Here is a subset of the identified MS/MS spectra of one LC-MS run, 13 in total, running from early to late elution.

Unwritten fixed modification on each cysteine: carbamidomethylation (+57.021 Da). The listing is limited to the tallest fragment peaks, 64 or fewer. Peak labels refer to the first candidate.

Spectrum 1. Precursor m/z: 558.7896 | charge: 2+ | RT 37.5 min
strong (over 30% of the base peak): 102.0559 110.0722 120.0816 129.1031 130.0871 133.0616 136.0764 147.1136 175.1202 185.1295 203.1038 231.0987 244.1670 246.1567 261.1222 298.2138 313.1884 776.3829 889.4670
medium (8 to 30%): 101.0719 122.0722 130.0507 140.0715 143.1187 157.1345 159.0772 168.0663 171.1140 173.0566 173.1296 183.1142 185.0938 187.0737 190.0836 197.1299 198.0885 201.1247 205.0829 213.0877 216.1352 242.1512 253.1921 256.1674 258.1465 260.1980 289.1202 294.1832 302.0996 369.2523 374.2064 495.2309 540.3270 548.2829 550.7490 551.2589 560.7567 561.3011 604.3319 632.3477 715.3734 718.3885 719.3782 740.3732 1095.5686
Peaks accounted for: immonium E (102.0559), immonium H (110.0722), immonium F (120.0816), y1-H2O (129.1031), y1-NH3 (130.0871), y1 (147.1136), a2 (173.1296), b2-H2O (183.1142), b2 (201.1247), y2 (294.1832), y5-H2O (632.3477)
Possible peptides:
  VTEHLNEFK | 0.90

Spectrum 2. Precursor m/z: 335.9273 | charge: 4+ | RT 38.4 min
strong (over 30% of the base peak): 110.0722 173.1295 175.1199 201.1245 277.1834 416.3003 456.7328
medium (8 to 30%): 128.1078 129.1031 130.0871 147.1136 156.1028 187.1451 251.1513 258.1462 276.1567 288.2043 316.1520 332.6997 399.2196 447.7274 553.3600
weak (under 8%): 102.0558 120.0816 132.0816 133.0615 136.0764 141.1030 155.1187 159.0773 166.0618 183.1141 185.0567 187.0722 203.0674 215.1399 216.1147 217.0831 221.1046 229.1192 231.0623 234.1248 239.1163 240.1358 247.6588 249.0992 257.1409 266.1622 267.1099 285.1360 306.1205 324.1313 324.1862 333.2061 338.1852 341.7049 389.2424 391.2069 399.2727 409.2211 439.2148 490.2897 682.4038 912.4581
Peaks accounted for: immonium E (102.0558), immonium H (110.0722), a2 (173.1295), y1 (175.1199), b2-H2O (183.1141), b2 (201.1245), internal-DD-CO (203.0674), internal-ID (229.1192), internal-DD (231.0623), internal-EH-CO (239.1163), internal-EH-H2O (249.0992), y8++++ (257.1409), internal-HK (266.1622), internal-EH (267.1099), y4++ (277.1834), y2 (288.2043), b3 (316.1520), y5-H2O++ (332.6997), y5++ (341.7049), y6++ (399.2196), y3-NH3 (399.2727), y3 (416.3003), y7-H2O++ (447.7274), y7++ (456.7328), y4 (553.3600), y5 (682.4038), y7 (912.4581)
Possible peptides:
  SIDIDDEHKLR | 0.99

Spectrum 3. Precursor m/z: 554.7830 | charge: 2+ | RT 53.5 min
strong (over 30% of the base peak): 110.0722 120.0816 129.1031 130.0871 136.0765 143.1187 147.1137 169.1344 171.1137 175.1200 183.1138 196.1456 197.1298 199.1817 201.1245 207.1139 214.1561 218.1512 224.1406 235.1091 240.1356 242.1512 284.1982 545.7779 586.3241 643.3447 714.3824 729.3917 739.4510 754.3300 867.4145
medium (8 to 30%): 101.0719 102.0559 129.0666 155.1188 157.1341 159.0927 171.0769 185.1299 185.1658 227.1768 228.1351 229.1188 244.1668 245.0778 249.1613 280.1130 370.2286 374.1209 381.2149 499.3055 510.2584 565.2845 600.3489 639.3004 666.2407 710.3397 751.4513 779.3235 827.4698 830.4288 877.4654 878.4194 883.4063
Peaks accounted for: a1 (101.0719), immonium E (102.0559), y1-H2O (129.1031), y1-NH3 (130.0871), immonium Y (136.0765), y1 (147.1137), y2-NH3 (201.1245), a2 (214.1561), y2 (218.1512), b2-H2O (224.1406), b2 (242.1512), internal-DEE (374.1209), y3 (381.2149), y4 (510.2584), p-H2O++ (545.7779), y5 (639.3004), b6-H2O (710.3397), y6 (754.3300), y7 (867.4145)
Possible peptides:
  QLLDEEYAK | 0.99

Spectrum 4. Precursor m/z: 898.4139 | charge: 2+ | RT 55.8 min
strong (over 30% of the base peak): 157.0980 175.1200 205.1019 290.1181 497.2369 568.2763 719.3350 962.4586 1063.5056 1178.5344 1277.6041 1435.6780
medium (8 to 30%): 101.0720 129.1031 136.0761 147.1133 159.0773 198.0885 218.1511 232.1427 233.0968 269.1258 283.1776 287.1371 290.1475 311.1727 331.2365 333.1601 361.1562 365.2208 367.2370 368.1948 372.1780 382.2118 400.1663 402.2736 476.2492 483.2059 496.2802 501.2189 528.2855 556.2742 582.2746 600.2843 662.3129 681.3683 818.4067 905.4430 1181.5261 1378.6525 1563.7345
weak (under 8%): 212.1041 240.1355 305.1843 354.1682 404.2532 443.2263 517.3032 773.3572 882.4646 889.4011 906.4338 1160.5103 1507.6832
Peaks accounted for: internal-VG-CO (129.1031), internal-VG (157.0980), internal-GT (159.0773), y1 (175.1200), a2 (205.1019), b2 (233.0968), internal-GAGT (287.1371), b3 (290.1181), y2 (290.1475), a4 (333.1601), b4 (361.1562), b5-H2O (400.1663), y4 (476.2492), b6-H2O (501.2189), b7-H2O (600.2843), y6 (662.3129), y7 (719.3350), y8 (818.4067), y9 (905.4430), y10 (962.4586), y11 (1063.5056), y12 (1178.5344), y13 (1277.6041), y14 (1378.6525), y15 (1435.6780), y17 (1563.7345)
Possible peptides:
  TMGAGTVDTGSVGGESVDR | 0.99

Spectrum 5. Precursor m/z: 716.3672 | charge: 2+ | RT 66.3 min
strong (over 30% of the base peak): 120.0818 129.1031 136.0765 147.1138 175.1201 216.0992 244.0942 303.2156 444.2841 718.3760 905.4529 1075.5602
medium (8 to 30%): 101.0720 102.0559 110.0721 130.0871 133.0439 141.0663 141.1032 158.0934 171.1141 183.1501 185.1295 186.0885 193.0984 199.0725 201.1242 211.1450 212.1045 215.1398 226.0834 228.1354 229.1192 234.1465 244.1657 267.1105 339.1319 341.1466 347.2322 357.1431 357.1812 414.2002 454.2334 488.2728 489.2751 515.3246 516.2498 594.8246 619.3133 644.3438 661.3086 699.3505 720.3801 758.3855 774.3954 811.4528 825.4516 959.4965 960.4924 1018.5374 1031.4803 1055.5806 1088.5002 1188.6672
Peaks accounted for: immonium E (102.0559), immonium F (120.0818), y1-NH3 (158.0934), y1 (175.1201), a2 (216.0992), b2-H2O (226.0834), b2 (244.0942), y2 (303.2156), internal-NPE (341.1466), b3 (357.1812), b4 (414.2002), y10++ (594.8246), y5 (644.3438), y6 (758.3855), y7 (905.4529), y8 (1018.5374), y9 (1075.5602)
Possible peptides:
  NEIGLFNPEDKR | 0.99

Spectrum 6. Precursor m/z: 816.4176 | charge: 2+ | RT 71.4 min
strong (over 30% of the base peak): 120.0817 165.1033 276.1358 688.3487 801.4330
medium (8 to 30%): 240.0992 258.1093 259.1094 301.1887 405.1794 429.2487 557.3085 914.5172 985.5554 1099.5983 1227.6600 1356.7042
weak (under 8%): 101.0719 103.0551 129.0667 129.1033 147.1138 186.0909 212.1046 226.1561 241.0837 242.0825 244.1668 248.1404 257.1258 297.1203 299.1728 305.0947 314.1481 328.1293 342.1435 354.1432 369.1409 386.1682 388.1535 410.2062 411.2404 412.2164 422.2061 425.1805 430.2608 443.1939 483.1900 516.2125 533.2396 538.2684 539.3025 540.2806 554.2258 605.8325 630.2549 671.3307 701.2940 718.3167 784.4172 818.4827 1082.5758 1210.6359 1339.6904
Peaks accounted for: immonium Q (101.0719), immonium F (120.0817), y1-H2O (129.1033), y1 (147.1138), y2-H2O (226.1561), internal-QE-H2O (240.0992), y2 (244.1668), a2 (248.1404), internal-QQ (257.1258), internal-QE (258.1093), b2-NH3 (259.1094), b2 (276.1358), internal-NAL (299.1728), y3 (301.1887), internal-QNA (314.1481), internal-QEQ (386.1682), b3-NH3 (388.1535), b3 (405.1794), y4-H2O (411.2404), y4 (429.2487), internal-EQNA (443.1939), b4-NH3 (516.2125), b4 (533.2396), y5-NH3 (540.2806), y5 (557.3085), b5-NH3 (630.2549), y6 (688.3487), b6-NH3 (701.2940), b6 (718.3167), y7 (801.4330), y8 (914.5172), y9 (985.5554), y10-NH3 (1082.5758), y10 (1099.5983), y11-NH3 (1210.6359), y11 (1227.6600), y12 (1356.7042)
Possible peptides:
  FQEQNALLMQQGPK | 0.99

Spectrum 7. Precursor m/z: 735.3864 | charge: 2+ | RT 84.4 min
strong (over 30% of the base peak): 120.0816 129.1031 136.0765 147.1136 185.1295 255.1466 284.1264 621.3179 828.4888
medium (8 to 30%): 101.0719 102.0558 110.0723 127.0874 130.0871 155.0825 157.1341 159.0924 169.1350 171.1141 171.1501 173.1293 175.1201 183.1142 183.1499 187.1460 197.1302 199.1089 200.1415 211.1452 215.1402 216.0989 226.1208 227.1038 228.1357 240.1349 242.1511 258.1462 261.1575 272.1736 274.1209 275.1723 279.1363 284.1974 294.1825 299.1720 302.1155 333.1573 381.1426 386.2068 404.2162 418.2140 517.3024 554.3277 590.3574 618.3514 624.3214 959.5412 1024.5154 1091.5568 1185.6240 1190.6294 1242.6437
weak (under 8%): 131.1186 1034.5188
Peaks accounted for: immonium Q (101.0719), immonium E (102.0558), y1-H2O (129.1031), y1-NH3 (130.0871), y1 (147.1136), a2 (200.1415), b2 (228.1357), y2-NH3 (258.1462), y2 (275.1723), internal-GPE (284.1264), y3-H2O (386.2068), y3 (404.2162), y4 (517.3024), y5 (618.3514), y7 (828.4888), y8 (959.5412), y10 (1185.6240), y11 (1242.6437)
Possible peptides:
  LNGPEMPLTIEQK | 0.90

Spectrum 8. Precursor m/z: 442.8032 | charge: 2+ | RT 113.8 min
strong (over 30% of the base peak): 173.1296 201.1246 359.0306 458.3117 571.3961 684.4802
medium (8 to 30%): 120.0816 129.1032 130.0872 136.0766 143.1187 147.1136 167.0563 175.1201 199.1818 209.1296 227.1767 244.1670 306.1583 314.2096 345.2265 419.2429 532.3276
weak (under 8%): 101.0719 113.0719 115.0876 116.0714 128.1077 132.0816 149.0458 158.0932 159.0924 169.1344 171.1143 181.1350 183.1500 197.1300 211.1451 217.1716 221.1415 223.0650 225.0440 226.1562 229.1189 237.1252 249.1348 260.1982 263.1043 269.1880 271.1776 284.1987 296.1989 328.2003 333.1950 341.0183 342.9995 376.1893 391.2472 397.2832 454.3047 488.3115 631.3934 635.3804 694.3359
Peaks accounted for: internal-LG-CO (143.1187), y1-NH3 (158.0932), internal-LG (171.1143), a2 (173.1296), y1 (175.1201), internal-LL-CO (199.1818), b2 (201.1246), internal-LL (227.1767), y2-NH3 (271.1776), internal-LLG (284.1987), b3-H2O (296.1989), b3 (314.2096), y3-NH3 (328.2003), y3 (345.2265), internal-LLLG (397.2832), y4 (458.3117), y5 (571.3961), y6 (684.4802)
Possible peptides:
  SLLLLGIR | 0.99

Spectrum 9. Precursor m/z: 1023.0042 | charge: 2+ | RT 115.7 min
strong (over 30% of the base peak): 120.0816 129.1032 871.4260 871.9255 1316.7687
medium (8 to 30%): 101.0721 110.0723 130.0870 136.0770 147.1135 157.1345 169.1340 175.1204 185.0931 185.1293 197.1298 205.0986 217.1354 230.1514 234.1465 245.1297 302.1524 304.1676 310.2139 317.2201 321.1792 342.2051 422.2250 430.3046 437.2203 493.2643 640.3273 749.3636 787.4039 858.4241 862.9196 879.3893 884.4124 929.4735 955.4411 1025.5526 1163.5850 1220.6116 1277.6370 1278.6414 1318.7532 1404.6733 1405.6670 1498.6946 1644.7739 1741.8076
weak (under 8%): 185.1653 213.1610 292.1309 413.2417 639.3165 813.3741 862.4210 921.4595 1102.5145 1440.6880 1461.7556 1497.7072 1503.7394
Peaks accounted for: immonium H (110.0723), immonium F (120.0816), y1-H2O (129.1032), y1-NH3 (130.0870), immonium Y (136.0770), y1 (147.1135), internal-VP-CO (169.1340), internal-VP (197.1298), b2 (205.0986), internal-PF-CO (217.1354), y2 (234.1465), internal-PF (245.1297), internal-PFG (302.1524), b3 (304.1676), y3 (321.1792), y4 (422.2250), internal-AAFF (437.2203), y5 (493.2643), y13++ (639.3165), y6 (640.3273), y15++ (749.3636), y7 (787.4039), y8 (858.4241), y17-H2O++ (862.4210), b17++ (862.9196), y17++ (871.4260), y17++ isotope (871.9255), y9 (929.4735), y11 (1163.5850), y12 (1220.6116), y13 (1277.6370), y13 isotope (1278.6414), b14 (1405.6670), y14 (1440.6880), y15 (1497.7072), y16 (1644.7739), y17 (1741.8076)
Possible peptides:
  FGVPFGYGGPHAAFFATSSK | 0.99

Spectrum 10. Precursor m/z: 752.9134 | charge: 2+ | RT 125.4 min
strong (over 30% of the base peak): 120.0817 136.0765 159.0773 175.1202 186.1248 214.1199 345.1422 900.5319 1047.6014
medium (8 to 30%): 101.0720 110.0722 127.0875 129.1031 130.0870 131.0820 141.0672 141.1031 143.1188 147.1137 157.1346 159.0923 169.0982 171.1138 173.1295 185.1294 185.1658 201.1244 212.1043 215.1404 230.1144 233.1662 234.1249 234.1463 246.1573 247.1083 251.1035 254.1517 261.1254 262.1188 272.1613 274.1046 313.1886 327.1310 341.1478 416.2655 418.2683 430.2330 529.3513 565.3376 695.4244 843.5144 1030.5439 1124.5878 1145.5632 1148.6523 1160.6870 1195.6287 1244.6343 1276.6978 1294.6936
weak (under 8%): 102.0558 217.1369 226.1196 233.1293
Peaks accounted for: immonium F (120.0817), a2 (131.0820), b2-H2O (141.0672), b2 (159.0773), y1 (175.1202), b3-H2O (212.1043), b3 (230.1144), y2 (246.1573), internal-SAD (274.1046), b4-H2O (327.1310), b4 (345.1422), y4 (416.2655), y5 (529.3513), y8 (843.5144), y9 (900.5319), y10 (1047.6014), y11 (1160.6870)
Possible peptides:
  ASADIFGSNLLAVAR | 0.99

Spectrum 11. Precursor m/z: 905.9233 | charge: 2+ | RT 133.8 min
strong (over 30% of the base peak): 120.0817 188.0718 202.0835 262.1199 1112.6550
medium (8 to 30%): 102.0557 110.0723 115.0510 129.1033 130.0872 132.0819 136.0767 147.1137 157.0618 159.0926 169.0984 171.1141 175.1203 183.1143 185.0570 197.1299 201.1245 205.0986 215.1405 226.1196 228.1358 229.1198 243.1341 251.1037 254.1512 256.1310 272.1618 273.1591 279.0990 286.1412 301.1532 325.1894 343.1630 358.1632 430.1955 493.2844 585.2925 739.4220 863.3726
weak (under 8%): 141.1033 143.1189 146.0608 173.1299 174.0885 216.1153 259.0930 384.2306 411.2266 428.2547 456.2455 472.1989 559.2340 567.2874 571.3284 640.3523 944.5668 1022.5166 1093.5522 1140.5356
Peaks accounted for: immonium E (102.0557), immonium H (110.0723), immonium F (120.0817), immonium Y (136.0767), immonium W (159.0926), a2 (174.0885), b2-NH3 (185.0570), b2 (202.0835), y1 (205.0986), y2 (262.1199), a3 (273.1591), b3 (301.1532), internal-NVE (343.1630), internal-VEE (358.1632), b4 (430.1955), b5 (559.2340), y7 (863.3726)
Possible peptides:
  SNVEEIYLHTESFGW | 0.99

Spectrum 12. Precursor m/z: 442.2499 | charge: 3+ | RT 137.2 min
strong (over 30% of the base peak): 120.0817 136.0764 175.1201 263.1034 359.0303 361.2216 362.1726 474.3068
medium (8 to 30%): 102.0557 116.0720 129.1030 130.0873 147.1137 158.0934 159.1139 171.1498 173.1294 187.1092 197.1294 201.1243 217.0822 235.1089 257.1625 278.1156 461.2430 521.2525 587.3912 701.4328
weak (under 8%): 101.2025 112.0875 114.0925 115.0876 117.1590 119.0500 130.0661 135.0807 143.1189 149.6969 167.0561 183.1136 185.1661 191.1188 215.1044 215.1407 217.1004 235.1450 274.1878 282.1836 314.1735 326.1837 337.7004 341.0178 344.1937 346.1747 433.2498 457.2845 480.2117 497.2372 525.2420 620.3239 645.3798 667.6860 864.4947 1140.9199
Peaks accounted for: immonium R-NH3 (112.0875), immonium F (120.0817), immonium Y (136.0764), y1-NH3 (158.0934), internal-SV-CO (159.1139), internal-LS-CO (173.1294), y1 (175.1201), internal-LS-H2O (183.1136), internal-SV (187.1092), internal-LS (201.1243), internal-DV (215.1044), a2 (235.1089), y2-NH3 (257.1625), b2 (263.1034), y2 (274.1878), internal-YN (278.1156), internal-DVV (314.1735), y3-NH3 (344.1937), y3 (361.2216), b3 (362.1726), a4 (433.2498), y4-NH3 (457.2845), b4 (461.2430), y4 (474.3068), y5 (587.3912), y6 (701.4328), y7 (864.4947)
Possible peptides:
  FDVVYNLLSVR | 0.99

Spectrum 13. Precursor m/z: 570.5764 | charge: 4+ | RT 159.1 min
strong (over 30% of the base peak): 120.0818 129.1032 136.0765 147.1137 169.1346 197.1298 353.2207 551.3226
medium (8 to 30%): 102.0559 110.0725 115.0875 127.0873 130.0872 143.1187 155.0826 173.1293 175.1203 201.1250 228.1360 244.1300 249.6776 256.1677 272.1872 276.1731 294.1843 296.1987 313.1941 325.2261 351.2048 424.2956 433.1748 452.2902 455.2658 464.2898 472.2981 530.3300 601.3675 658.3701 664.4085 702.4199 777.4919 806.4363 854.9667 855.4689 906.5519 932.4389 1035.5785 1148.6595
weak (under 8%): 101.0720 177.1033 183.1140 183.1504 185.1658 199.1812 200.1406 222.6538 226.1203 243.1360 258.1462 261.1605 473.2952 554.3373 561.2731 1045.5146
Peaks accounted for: immonium E (102.0559), immonium F (120.0818), y1-H2O (129.1032), y1-NH3 (130.0872), immonium Y (136.0765), y1 (147.1137), b4-NH3++ (228.1360), internal-SLG (258.1462), b2 (276.1731), y2 (294.1843), internal-PVV (296.1987), internal-KPV (325.2261), y3 (351.2048), internal-VVPG (353.2207), internal-KPVV (424.2956), internal-PGYD (433.1748), b4-NH3 (455.2658), y4 (464.2898), b4 (472.2981), y5 (551.3226), b5-NH3 (554.3373), internal-PGYDK (561.2731), y6 (664.4085), y7 (777.4919), y14++ (806.4363), y15++ (854.9667), y15++ isotope (855.4689), y9 (1035.5785), y10 (1148.6595)
Possible peptides:
  FKPVVPGYDKLEELLSLGFK | 0.99

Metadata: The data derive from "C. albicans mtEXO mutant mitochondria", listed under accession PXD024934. Organism(s): Candida albicans. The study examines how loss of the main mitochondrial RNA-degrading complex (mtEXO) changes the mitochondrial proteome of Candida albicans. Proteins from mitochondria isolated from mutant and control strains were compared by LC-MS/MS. Sample details: material: isolated mitochondria; extract: FASP trypsin digest. Digestion was done with trypsin. The instrument in this experiment was LTQ Orbitrap Elite; ions were fragmented by HCD.